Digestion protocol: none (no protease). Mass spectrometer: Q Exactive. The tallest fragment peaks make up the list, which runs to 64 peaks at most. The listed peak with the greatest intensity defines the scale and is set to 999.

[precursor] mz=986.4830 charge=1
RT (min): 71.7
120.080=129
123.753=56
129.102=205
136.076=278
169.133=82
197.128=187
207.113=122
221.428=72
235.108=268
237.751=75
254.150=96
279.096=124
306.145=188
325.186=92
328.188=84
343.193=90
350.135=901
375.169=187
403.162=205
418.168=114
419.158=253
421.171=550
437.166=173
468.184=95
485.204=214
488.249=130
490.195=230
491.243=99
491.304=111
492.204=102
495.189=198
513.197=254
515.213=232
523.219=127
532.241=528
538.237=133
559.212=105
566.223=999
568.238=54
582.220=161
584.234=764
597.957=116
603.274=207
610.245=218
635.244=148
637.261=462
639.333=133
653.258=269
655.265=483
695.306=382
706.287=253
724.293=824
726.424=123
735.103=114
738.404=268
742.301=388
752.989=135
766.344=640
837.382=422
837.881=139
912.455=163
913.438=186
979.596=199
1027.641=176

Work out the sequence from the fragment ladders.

Precursor: m/z 986.4830; charge: 1+; neutral mass: 985.476 Da.

For the b series, read from the N-terminus and start from a proton (1.007):
b2 235.108: +234.101 = a gap that may be A + Y, or F + S, or H + P (this step gives no order)
b3 350.135: +115.027 = D
b4 513.197: +163.062 = Y
b5 584.234: +71.037 = A
b6 655.265: +71.031 = A
b7 742.301: +87.036 = S
Difference between MH+ less water and the last b ion: 226.17 = tentatively L/I + L/I

What the steps support is [234.101 Da]DYAAS[226.17 Da]; they leave the rest open.

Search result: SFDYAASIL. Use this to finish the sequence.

234.101 = SF (calculated 234.100)
226.17 = IL (calculated 226.168)
The whole peptide comes to 985.476 Da, against 985.476 measured.

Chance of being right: 99%
Annotation: 235.108 (b2) | 350.135 (b3) | 513.197 (b4) | 584.234 (b5) | 655.265 (b6) | 742.301 (b7) | 495.189 (b4-H2O) | 566.223 (b5-H2O) | 637.261 (b6-H2O) | 724.293 (b7-H2O) | 837.382 (b8-H2O) | 207.113 (a2) | 485.204 (a4) | 279.096 (int(DY)) | 306.145 (int(YAA)) | 421.171 (int(DYAA)) | 120.080 (F immonium) | 136.076 (Y immonium)